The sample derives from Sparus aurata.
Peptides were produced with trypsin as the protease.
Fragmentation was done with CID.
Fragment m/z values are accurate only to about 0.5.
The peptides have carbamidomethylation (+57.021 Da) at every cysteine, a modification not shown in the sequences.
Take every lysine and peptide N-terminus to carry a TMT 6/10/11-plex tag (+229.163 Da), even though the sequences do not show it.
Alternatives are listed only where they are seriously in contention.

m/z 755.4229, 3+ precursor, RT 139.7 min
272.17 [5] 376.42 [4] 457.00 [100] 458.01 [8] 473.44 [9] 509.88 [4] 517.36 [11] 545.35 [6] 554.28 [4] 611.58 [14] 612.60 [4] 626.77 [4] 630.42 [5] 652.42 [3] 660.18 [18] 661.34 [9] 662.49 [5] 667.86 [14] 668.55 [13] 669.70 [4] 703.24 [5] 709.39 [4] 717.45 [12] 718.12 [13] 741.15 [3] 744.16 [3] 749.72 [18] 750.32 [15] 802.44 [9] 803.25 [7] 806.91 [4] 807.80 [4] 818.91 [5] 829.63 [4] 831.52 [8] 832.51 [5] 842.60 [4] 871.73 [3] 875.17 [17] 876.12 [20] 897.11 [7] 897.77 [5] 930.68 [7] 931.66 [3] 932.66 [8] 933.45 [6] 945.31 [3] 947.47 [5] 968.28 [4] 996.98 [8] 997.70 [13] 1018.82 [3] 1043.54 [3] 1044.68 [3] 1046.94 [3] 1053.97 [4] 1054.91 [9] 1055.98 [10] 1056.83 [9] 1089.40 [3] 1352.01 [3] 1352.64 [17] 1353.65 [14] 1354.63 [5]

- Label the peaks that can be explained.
  m/z 272.17: y2
m/z 831.52: y7
m/z 930.68: y8
m/z 1043.54: y9
m/z 842.60: b6
m/z 554.28: b8²⁺
m/z 611.58: b9²⁺
m/z 667.86: b10²⁺
m/z 717.45: b11²⁺
m/z 802.44: b13²⁺
m/z 876.12: b14²⁺
m/z 932.66: b15²⁺
m/z 996.98: b16²⁺
m/z 749.72: p-H2O³⁺
m/z 832.51: y7 13C
m/z 931.66: y8 13C

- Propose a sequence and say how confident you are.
  LGEIAEQHNLVAVFLEPR
P(correct): 99%

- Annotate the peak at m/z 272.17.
  The annotation at m/z 272.17 is y2, which stands for the last 2 residues (PR), charge 1+.

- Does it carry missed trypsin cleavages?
  No site was missed.

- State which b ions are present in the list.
  b6, b8, b9, b10, b11, b13, b14, b15 and b16.